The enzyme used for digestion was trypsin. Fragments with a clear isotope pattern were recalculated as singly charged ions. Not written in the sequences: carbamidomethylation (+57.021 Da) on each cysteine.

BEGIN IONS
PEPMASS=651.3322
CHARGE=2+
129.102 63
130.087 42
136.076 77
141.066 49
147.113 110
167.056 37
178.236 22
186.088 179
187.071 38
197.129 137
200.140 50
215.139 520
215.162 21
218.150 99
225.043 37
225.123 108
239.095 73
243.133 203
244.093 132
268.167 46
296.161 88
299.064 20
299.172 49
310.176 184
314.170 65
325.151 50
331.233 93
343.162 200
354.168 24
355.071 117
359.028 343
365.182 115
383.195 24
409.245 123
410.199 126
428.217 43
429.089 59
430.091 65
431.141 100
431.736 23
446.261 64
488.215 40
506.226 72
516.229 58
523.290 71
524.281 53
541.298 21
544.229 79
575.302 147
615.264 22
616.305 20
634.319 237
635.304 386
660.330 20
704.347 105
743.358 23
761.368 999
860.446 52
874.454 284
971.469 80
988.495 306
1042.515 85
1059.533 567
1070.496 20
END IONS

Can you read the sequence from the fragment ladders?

Precursor: m/z 651.3322; charge: 2+; neutral mass: 1300.650 Da.

Reading the y ions from the C-terminus, with water plus a proton (19.018) as the start:
y1 147.113: +128.095 = K
y2 218.150: +71.037 = A
y3 331.233: +113.083 = L/I
y4 446.261: +115.028 = D
y5 575.302: +129.041 = E
y6 704.347: +129.045 = E
y7 761.368: +57.021 = G
y8 874.454: +113.086 = L/I
y9 988.495: +114.041 = N
y10 1059.533: +71.038 = A
Last y ion to whole peptide (MH+): 242.12 = possibly E + L/I, or K + N

From a start of one proton (1.007), the b ions read from the N-terminal end:
b2 243.133: +242.126 = possibly E + L/I, or K + N
b3 314.170: +71.037 = A
b4 428.217: +114.047 = N
b5 541.298: +113.081 = L/I

So far the sequence reads [242.126]ANLGEEDLAK, with masses in place of the unread parts. L is written for L/I.

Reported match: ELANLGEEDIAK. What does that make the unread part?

242.126 Da is EL, whose residues add up to 242.127.
The peptide's calculated mass is 1300.651 Da.

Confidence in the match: almost certain, 99%
Assignments: 761.368 [y7]; 1059.533 [y10]; 215.139 [a2]; 988.495 [y9]; 874.454 [y8]; 243.133 [b2]; 186.088 [internal AN]; 575.302 [y5]; 147.113 [y1]; 225.123 [b2-H2O]; 704.347 [y6]; 431.141 [internal GEED]; 218.150 [y2]; 331.233 [y3]; 296.161 [b3-H2O]; 1042.515 [y10-NH3]; 971.469 [y9-NH3]; 523.290 [b5-H2O]; 314.170 [b3]; 446.261 [y4]; 129.102 [y1-H2O]; 200.140 [y2-H2O]; 299.172 [internal LAN]; 428.217 [b4]; 130.087 [y1-NH3]; 187.071 [internal GE]; 743.358 [y7-H2O]; 541.298 [b5]